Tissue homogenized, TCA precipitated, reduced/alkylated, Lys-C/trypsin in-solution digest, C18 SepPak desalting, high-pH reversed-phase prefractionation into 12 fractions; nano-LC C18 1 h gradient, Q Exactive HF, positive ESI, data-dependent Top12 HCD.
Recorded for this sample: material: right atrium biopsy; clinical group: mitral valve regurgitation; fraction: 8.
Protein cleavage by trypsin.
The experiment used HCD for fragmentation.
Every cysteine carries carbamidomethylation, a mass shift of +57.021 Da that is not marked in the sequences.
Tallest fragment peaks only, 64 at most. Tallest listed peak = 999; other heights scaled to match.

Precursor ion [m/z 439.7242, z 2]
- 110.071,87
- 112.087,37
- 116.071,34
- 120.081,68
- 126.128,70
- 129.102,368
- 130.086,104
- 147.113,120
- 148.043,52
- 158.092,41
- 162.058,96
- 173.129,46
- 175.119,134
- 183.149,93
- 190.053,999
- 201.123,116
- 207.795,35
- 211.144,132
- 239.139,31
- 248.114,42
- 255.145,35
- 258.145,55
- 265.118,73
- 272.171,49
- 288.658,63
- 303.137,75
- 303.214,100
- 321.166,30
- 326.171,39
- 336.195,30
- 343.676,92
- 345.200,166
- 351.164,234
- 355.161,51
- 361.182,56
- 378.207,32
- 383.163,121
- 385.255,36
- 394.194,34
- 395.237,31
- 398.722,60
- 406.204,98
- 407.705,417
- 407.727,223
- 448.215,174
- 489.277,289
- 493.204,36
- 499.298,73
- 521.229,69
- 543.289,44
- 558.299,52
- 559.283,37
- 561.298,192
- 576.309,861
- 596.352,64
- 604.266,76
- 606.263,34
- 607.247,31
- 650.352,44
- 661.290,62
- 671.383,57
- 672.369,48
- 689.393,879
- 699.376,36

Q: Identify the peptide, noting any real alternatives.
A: (+42.01)-M(+15.99)LSGERK (0.99)

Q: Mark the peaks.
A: R-NH3 immonium (112.087); y(1)-H2O (129.102); y(1)-NH3 (130.086); y(1) (147.113); a(1) (162.058); int. LS-CO (173.129); b(1) (190.053); int. LS (201.123); b(2)-CH4SO (239.139); int. LSG (258.145); y(5)++ (288.658); b(2) (303.137); y(2) (303.214); b(3)-CH4SO (326.171); y(6)-H2O++ (336.195); y(6)++ (345.200); parent-CH4SO++ (407.727); y(4) (489.277); y(5)-H2O (558.299); y(5)-NH3 (559.283); y(5) (576.309); y(6)-H2O (671.383); y(6)-NH3 (672.369); y(6) (689.393)